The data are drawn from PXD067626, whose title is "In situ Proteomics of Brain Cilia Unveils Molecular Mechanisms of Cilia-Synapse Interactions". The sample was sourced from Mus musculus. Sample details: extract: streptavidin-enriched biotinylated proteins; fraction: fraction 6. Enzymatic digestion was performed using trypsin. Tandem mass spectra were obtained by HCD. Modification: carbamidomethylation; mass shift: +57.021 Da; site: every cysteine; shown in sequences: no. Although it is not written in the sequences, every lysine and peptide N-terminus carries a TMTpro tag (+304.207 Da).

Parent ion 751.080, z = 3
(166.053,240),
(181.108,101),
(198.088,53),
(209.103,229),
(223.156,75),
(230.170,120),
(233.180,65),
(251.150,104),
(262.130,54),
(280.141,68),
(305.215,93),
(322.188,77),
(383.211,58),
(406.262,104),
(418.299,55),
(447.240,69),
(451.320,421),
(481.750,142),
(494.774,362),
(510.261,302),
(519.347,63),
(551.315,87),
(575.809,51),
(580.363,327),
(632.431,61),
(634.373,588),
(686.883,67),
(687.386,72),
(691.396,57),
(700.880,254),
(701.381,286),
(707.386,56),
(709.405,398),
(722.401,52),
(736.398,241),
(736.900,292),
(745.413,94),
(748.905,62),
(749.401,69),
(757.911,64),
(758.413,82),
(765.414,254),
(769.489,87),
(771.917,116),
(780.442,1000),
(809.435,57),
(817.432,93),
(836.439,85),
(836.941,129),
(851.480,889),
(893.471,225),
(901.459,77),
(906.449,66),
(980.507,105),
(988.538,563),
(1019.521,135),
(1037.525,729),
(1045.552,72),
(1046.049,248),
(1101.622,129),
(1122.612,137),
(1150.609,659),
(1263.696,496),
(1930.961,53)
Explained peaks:
ion	m/z
internal HA-CO	181.108
internal HA	209.103
internal IH-CO	223.156
internal IH	251.150
internal HAA	280.141
tag ion	305.215
internal IHA	322.188
b(1)	406.262
y(1)	451.320
y(6)^2	494.774
b(2)	519.347
y(7)^2	551.315
y(2)	580.363
b(3)	634.373
y(3)-H2O	691.396
b(10)^2	700.880
b(10)^2 iso1	701.381
y(3)	709.405
b(11)^2	736.398
b(11)^2 iso1	736.900
b(4)	765.414
b(12)^2	771.917
y(4)	780.442
y(12)^2	809.435
b(13)^2	836.439
b(13)^2 iso1	836.941
y(5)	851.480
b(5)	893.471
b(6)	980.507
y(6)	988.538
b(7)-H2O	1019.521
b(7)	1037.525
y(7)	1101.622
a(8)	1122.612
b(8)	1150.609
b(9)	1263.696
Match: TLDMQSGIIHAAEEK (prob. 0.99)
PTMs: only the fixed ones
Monoisotopic mass: 2250.2175 Da
Bond coverage: 14 of 14
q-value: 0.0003
Taxon: Mus musculus
Peptide ends: one end was not made by the enzyme
Stretches of unproven order: none